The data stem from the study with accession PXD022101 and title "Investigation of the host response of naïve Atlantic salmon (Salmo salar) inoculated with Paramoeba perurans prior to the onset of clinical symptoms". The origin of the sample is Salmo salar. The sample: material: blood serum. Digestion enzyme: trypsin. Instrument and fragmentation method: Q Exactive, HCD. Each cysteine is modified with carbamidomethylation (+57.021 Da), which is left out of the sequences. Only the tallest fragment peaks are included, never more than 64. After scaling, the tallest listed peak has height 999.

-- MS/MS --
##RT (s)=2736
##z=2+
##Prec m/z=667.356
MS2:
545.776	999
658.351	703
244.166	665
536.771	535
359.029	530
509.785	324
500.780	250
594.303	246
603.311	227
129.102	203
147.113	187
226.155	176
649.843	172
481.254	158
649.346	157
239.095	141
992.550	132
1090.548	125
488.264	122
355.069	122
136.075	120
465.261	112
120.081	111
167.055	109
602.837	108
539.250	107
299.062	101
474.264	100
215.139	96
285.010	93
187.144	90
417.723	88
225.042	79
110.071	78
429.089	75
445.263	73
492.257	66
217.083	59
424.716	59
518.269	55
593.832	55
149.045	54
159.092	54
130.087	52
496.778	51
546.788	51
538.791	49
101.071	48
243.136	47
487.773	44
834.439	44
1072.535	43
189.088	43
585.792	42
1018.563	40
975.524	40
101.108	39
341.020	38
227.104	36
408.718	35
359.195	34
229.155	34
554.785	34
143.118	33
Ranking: no confident match